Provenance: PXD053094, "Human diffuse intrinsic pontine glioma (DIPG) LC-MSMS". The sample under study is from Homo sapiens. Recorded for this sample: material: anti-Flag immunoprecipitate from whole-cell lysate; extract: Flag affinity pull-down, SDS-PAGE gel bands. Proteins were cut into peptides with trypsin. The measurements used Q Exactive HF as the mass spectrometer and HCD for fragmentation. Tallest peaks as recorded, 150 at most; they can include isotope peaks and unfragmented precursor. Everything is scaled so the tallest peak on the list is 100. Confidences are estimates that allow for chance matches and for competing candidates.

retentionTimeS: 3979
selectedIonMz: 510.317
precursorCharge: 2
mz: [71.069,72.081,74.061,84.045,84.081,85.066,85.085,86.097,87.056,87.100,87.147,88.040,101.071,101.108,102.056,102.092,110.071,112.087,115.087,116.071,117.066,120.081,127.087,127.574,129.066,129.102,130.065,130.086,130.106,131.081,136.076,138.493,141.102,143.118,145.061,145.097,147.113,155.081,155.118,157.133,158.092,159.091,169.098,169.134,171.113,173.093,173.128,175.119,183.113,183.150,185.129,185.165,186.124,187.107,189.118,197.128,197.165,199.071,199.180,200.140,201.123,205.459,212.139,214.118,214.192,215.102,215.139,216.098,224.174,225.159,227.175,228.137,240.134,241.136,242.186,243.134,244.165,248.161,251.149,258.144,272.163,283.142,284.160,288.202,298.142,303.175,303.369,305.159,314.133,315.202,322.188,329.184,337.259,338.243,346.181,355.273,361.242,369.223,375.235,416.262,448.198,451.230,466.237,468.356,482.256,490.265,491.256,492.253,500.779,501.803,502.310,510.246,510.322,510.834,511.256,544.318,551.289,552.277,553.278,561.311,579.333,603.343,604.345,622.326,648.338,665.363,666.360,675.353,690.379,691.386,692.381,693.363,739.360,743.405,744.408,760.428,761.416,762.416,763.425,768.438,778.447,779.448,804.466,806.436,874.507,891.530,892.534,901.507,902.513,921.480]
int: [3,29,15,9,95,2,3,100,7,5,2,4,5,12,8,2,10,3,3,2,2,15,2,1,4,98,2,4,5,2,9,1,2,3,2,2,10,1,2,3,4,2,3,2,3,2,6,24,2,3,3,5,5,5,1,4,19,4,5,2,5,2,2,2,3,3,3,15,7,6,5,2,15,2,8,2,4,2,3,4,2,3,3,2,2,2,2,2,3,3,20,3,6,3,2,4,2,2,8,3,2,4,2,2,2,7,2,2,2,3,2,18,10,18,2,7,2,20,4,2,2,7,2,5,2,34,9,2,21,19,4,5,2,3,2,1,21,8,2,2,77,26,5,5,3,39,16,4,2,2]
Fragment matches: 74.061 T immonium, 84.045 E-H2O immonium, 84.081 K-NH3 immonium, 85.085 K-NH3 immonium isotope, 86.097 L/I immonium, 87.100 L/I immonium isotope, 101.108 a1, 102.056 E immonium, 112.087 R-NH3 immonium, 120.081 F immonium, 158.092 y1-NH3, 175.119 y1, 197.128 internal-LT-H2O, 199.180 internal-LL-CO, 214.192 a2, 215.139 internal-LT, 224.174 b2-H2O, 225.159 b2-NH3, 227.175 internal-LL, 242.186 b2, 305.159 y2-NH3, 322.188 y2, 337.259 b3-H2O, 338.243 b3-NH3, 355.273 b3, 451.230 y3, 468.356 b4, 501.803 precursor-NH3++, 552.277 y4, 553.278 y4 isotope, 648.338 y5-NH3, 665.363 y5, 666.360 y5 isotope, 761.416 y6-NH3, 762.416 y6-NH3 isotope, 763.425 y6-NH3 2nd isotope, 778.447 y6, 779.448 y6 isotope, 874.507 y7-NH3, 891.530 y7, 892.534 y7 isotope
Ranked matches: {"KLLLTEFR": "firm, 99%"}
Modifications: none; Monoisotopic mass: 1018.6175 Da; Backbone bonds with an ion: 7 of 7; Taxon: Homo sapiens